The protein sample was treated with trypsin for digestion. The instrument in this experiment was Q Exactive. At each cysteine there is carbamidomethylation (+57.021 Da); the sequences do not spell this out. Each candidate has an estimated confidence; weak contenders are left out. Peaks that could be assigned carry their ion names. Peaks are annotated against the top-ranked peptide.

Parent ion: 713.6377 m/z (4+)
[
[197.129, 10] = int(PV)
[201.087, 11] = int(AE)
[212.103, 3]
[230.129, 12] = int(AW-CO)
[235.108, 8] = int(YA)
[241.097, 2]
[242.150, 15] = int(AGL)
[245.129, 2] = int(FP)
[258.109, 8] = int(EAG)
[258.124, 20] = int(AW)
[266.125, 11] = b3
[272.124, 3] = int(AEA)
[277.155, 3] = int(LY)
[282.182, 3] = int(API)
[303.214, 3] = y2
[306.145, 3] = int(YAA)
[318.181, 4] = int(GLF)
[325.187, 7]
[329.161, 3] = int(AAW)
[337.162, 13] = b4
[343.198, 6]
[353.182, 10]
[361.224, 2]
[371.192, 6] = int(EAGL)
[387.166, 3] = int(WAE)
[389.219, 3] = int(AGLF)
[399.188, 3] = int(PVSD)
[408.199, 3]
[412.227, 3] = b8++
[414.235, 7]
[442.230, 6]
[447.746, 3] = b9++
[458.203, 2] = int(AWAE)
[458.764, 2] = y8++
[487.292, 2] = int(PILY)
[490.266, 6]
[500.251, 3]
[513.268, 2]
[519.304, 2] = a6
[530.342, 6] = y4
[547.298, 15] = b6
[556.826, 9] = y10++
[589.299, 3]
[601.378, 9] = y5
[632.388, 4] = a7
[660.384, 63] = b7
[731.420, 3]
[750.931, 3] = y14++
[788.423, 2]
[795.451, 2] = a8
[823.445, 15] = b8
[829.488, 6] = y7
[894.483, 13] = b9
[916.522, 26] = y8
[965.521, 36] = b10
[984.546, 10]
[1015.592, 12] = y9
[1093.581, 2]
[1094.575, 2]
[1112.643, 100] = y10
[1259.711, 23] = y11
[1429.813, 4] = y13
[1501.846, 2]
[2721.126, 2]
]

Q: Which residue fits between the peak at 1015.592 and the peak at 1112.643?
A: They sit 97.051 apart, and that matches proline (P) (residue mass 97.053).

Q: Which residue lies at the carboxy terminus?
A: That is lysine (K).

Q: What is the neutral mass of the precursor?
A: A neutral mass of 2850.522 Da follows from (m/z − 1.00728) × 4.

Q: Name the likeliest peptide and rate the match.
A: GHAAPILYAAWAEAGLFPVSDLANLRK
Confidence: 0.99

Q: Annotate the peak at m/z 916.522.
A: m/z 916.522 represents y8, namely the last 8 residues (SDLANLRK), charge 1+.

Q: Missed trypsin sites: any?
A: Missed sites: 1, after R26.